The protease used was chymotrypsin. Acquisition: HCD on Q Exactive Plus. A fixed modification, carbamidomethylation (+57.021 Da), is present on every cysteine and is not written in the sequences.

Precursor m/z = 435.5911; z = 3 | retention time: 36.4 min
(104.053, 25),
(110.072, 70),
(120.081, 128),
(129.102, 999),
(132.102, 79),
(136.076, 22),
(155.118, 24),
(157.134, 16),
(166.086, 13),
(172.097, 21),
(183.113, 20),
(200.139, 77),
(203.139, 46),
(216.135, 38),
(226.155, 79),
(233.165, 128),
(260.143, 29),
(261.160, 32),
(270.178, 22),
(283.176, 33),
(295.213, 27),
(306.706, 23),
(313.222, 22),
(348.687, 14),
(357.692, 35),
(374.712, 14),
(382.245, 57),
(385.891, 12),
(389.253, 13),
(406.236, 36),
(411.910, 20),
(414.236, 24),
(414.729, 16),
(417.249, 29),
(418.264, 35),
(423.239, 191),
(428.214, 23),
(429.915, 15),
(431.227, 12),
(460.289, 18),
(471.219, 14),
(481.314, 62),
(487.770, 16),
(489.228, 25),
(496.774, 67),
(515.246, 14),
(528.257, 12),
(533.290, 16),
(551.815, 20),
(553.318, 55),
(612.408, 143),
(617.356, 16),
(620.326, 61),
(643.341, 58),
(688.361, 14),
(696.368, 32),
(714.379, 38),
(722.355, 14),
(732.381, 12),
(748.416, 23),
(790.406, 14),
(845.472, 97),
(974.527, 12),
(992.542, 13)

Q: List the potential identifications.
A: AKLFPKSDSKAL
Estimated confidence: almost certain

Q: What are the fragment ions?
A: [(120.081, "imm(F)"), (132.102, "y1+"), (183.113, "b2-NH3+"), (200.139, "b2+"), (203.139, "y2+"), (295.213, "b3-H2O+"), (313.222, "b3+"), (374.712, "y7++"), (389.253, "int. KLF"), (411.910, "y11+++"), (414.236, "y8-H2O++"), (414.729, "y8-NH3++"), (418.264, "y4+"), (423.239, "y8++"), (428.214, "int. PKSD"), (429.915, "prec-NH3+++"), (460.289, "b4+"), (487.770, "b9++"), (496.774, "y9++"), (515.246, "int. PKSDS"), (533.290, "y5+"), (551.815, "b10++"), (553.318, "y10++"), (617.356, "y11++"), (620.326, "y6+"), (643.341, "int. PKSDSK"), (748.416, "y7+"), (845.472, "y8+"), (974.527, "b9+"), (992.542, "y9+")]